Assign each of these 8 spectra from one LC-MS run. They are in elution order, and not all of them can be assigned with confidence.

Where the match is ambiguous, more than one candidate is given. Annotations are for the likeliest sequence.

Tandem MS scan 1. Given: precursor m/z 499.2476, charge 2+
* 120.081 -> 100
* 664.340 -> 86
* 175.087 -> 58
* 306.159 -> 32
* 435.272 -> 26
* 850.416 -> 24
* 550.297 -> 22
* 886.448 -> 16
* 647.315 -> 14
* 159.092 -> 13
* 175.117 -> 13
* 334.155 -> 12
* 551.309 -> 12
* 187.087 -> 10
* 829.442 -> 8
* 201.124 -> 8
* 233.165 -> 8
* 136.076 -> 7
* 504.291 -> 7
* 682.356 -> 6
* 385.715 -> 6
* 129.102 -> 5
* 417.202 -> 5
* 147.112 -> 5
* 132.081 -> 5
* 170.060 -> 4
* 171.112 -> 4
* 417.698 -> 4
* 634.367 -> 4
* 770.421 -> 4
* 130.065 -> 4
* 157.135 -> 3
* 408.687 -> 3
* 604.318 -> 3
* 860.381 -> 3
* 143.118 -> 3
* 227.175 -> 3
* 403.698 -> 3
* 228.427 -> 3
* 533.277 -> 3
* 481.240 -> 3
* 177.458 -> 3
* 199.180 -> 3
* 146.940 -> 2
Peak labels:
y1	175.117
y3	435.272
y4	550.297
y5	664.340
y6	850.416
b2	334.155
y4-NH3	533.277
y5-NH3	647.315
y6-NH3++	417.202
a2	306.159
immonium F	120.081
immonium W	159.092
Suggested sequence: FWNN(deam)FLR (99%)
Elemental formula: C49H64N12O11

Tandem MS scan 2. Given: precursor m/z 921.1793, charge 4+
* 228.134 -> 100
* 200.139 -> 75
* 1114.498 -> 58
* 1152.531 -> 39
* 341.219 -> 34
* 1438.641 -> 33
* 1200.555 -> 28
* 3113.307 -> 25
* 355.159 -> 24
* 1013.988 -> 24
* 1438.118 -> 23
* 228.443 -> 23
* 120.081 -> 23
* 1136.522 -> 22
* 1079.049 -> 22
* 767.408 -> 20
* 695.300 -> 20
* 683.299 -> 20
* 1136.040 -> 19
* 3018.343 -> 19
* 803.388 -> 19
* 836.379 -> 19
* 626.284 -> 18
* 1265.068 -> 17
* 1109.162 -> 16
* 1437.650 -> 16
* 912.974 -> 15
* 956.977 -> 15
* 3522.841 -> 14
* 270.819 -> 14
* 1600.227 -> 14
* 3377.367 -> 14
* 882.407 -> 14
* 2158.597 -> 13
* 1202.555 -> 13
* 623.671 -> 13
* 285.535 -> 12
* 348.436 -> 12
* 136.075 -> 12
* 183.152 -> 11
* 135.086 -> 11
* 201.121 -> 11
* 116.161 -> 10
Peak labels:
y6	767.408
y15++	912.974
y17++	1013.988
y19++	1136.040
y20++	1200.555
y21++	1265.068
y24++	1437.650
y28+++	1114.498
b2	228.134
b3	341.219
b10-NH3	1136.522
b21-NH3++	1202.555
a2	200.139
immonium Y	136.075
Suggested sequence: NILPEQIC(cam)NAEEDEDSALEHLHLEN(deam)NYITTR (80%)

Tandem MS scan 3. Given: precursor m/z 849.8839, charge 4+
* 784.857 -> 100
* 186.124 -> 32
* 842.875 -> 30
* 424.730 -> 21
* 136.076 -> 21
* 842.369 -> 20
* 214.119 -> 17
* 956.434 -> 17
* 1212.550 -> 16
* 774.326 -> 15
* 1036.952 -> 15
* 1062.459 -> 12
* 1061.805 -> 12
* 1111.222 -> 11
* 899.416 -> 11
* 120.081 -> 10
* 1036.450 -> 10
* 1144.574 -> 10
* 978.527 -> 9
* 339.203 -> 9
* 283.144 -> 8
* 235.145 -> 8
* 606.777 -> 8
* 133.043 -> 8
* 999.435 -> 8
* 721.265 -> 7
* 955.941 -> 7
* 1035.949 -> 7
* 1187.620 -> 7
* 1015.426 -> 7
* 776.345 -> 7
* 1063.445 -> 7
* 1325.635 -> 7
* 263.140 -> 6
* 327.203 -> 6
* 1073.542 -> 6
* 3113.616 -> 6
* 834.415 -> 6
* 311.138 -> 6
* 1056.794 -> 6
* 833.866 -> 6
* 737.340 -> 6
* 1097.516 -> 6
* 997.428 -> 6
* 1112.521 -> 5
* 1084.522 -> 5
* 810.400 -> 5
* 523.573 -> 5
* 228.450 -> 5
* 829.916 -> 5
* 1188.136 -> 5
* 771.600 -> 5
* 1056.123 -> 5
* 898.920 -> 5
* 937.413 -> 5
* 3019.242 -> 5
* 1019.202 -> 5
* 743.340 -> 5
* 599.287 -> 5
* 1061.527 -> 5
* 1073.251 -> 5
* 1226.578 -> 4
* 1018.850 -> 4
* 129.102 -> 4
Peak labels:
y6++	424.730
y13++	784.857
y13+++	523.573
y14++	842.369
y15++	898.920
y16++	955.941
y17++	1035.949
b2	214.119
b3	327.203
b9	1097.516
b10	1212.550
b10++	606.777
b11	1325.635
b12++	743.340
y13-NH3++	776.345
y14-NH3++	833.866
a2	186.124
immonium F	120.081
immonium C(cam)	133.043
y14++ M+1	842.875
y15++ M+1	899.416
y16++ M+1	956.434
y17++ M+1	1036.450
y17++ M+2	1036.952
Suggested sequence: NVLTC(cam)HVC(cam)LDIC(cam)NIDPSC(cam)GFGN(deam)WRPSFR as its M+1 isotope (85%)
Elemental formula: C145H219N43O44S4

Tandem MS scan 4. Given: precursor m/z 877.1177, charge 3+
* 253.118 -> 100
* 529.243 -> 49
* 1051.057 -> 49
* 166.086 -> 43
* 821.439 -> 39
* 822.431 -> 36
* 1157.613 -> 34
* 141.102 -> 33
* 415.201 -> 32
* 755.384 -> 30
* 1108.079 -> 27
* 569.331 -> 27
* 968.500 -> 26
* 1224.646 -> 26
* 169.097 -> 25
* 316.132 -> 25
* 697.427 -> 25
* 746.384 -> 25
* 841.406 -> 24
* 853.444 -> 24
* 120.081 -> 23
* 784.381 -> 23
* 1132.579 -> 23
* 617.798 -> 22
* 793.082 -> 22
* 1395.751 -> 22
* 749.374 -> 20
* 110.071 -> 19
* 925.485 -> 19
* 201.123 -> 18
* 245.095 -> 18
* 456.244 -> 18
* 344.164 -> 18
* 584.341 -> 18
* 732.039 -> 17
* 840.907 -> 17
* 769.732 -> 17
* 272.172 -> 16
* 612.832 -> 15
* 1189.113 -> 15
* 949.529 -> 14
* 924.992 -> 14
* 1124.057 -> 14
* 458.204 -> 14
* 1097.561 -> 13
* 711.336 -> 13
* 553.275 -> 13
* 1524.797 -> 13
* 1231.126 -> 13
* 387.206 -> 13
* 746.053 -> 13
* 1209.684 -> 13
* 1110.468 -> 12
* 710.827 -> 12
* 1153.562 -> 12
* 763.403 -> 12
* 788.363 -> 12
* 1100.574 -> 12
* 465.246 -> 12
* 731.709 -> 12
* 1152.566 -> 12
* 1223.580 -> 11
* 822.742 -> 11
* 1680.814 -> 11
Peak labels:
y1	166.086
y2	253.118
y8	821.439
y9	949.529
y11	1209.684
y13	1395.751
y14	1524.797
y20++	1051.057
y21++	1108.079
y22++	1157.613
y23++	1231.126
b2	169.097
b3	316.132
b4	415.201
b5	529.243
b11++	553.275
b12++	617.798
b14++	710.827
b16	1680.814
b16++	840.907
b22++	1132.579
b23++	1189.113
b5-CH4SO	465.246
b22-NH3++	1124.057
a2	141.102
a4	387.206
internal IS	201.123
internal PM(ox)	245.095
internal PM(ox)V	344.164
internal PSGTL	456.244
internal PM(ox)VN	458.204
internal PSGTLI	569.331
immonium H	110.071
immonium F	120.081
b14++ M+1	711.336
b16++ M+1	841.406
Suggested sequence: APM(ox)VNPTLGAHEADFLKPSGTLISF (98%)
Elemental formula: C119H185N29O36S

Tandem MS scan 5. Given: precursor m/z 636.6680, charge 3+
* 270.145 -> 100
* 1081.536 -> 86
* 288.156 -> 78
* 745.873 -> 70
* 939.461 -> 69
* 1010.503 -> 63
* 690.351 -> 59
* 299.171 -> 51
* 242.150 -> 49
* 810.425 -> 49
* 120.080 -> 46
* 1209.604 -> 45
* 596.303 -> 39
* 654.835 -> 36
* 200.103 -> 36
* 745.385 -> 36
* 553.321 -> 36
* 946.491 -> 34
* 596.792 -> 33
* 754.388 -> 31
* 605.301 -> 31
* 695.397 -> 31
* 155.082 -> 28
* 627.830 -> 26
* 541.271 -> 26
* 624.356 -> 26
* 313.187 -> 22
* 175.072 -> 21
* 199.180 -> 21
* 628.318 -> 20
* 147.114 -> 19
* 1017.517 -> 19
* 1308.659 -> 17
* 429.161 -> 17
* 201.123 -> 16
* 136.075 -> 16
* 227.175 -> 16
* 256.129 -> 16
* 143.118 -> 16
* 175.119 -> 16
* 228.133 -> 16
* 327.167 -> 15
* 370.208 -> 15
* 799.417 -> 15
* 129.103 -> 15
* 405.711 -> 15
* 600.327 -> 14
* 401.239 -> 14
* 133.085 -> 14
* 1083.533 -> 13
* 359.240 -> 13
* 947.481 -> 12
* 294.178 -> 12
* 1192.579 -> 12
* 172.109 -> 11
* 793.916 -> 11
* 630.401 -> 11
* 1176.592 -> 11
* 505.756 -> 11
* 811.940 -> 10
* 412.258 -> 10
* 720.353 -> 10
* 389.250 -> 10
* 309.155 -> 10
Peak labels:
y1	175.119
y3	359.240
y5	553.321
y6	624.356
y7	695.397
y8	810.425
y8++	405.711
y9	939.461
y10	1010.503
y10++	505.756
y11	1081.536
y11++	541.271
y12	1209.604
y12++	605.301
y13	1308.659
y13++	654.835
y14++	690.351
y15++	754.388
b2	175.072
b3	288.156
b4	401.239
b6	600.327
y12-NH3	1192.579
y12-H2O++	596.303
y12-NH3++	596.792
y15-H2O++	745.385
y15-NH3++	745.873
b3-H2O	270.145
internal QA-CO	172.109
internal IL-CO	199.180
internal QA	200.103
internal SI	201.123
internal IL	227.175
internal VQ	228.133
internal LQ	242.150
internal QAV	299.171
internal LQA	313.187
internal AVQA	370.208
internal LQAV	412.258
Suggested sequence: SSILQAVQAAEDAAGHALR (99%)
Elemental formula: C80H134N26O28

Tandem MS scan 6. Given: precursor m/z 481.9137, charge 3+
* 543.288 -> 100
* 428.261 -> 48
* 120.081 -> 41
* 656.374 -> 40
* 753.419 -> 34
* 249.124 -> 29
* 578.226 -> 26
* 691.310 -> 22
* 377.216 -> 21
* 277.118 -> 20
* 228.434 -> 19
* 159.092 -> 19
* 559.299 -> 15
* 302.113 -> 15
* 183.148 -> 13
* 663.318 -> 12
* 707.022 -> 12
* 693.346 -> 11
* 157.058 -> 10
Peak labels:
y4	428.261
y5	543.288
y6	656.374
y7	753.419
y7++	377.216
b2	277.118
b4	578.226
b5	691.310
a2	249.124
a5	663.318
internal WD	302.113
immonium F	120.081
immonium W	159.092
Suggested sequence: FEWDLPLDGT(-h2o)LR (85%)
Elemental formula: C68H98N16O19

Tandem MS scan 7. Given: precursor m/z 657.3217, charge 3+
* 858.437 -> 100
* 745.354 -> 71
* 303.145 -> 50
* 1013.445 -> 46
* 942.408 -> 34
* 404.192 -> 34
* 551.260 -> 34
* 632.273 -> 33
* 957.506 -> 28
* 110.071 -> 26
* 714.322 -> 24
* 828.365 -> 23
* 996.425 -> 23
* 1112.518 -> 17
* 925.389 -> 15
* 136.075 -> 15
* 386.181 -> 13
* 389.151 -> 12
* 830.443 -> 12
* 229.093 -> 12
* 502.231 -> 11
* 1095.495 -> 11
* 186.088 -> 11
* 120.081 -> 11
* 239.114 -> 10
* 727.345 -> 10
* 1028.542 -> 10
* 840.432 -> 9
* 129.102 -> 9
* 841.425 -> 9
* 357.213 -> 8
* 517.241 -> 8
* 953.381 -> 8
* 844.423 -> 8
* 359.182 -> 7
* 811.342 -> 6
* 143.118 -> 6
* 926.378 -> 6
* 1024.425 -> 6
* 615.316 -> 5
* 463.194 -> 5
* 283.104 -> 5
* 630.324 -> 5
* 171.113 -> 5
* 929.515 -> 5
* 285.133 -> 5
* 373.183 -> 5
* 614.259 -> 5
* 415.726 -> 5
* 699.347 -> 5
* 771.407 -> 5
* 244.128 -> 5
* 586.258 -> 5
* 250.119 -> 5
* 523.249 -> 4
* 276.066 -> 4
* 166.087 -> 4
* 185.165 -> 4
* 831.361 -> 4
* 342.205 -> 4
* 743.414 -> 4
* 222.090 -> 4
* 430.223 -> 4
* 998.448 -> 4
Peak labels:
y1	166.087
y2	303.145
y3	404.192
y4	551.260
y5	714.322
y6	828.365
y7	942.408
y8	1013.445
y9	1112.518
b2	244.128
b3	357.213
b4	517.241
b5	632.273
b6	745.354
b6++	373.183
b7	858.437
b8	957.506
b9	1028.542
y2-H2O	285.133
y3-H2O	386.181
y6-NH3	811.342
y7-NH3	925.389
y7-NH3++	463.194
y8-NH3	996.425
y9-NH3	1095.495
b4-H2O++	250.119
b5-H2O	614.259
b7-H2O	840.432
a7	830.443
a8	929.515
internal VA-CO	143.118
internal VA	171.113
internal AN	186.088
internal NN	229.093
internal TH	239.114
internal C(cam)D	276.066
internal LC(cam)D	389.151
internal LC(cam)DL	502.231
immonium H	110.071
immonium F	120.081
immonium Y	136.075
Suggested sequence: DKLC(cam)DLLVANNYFTHF (99%)
Elemental formula: C90H132N22O26S

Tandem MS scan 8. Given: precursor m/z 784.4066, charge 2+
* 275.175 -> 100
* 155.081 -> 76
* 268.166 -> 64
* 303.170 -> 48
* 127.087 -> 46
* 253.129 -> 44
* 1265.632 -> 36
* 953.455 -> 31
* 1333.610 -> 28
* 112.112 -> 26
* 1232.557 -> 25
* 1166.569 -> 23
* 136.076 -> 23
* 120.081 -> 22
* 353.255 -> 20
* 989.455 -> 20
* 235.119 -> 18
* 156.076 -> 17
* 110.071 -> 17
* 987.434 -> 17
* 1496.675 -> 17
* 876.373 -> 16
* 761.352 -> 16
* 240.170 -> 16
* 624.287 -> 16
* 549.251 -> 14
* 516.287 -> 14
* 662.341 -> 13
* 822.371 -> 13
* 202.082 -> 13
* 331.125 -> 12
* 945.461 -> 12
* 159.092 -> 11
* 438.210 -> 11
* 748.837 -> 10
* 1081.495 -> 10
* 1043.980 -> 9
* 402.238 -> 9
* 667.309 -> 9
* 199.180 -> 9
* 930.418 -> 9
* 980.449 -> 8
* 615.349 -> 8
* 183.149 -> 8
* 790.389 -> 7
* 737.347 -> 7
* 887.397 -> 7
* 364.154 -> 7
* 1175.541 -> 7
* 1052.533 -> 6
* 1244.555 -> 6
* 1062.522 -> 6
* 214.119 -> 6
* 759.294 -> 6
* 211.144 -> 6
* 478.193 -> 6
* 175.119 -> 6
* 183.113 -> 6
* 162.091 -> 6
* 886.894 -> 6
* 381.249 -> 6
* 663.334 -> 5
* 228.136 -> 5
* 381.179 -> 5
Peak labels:
y5	549.251
y6	662.341
y7	790.389
y8	953.455
y9	1052.533
y10	1166.569
y11	1265.632
b2	303.170
b3	402.238
b4	516.287
b5	615.349
a1	162.091
a2	275.175
immonium Y	136.076
Suggested sequence: (+26)-YIVNVYQISEEGK (80%)

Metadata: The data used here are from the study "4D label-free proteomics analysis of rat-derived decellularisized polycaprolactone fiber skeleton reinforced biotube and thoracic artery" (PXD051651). The material is from Rattus norvegicus. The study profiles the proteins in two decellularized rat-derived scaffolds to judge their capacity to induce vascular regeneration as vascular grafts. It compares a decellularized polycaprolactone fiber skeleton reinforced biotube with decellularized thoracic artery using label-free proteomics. Recorded for this sample: material: decellularized polycaprolactone fiber reinforced biotube. The peptides result from digestion with trypsin. For these measurements the instrument was Orbitrap Fusion and fragmentation was done by HCD.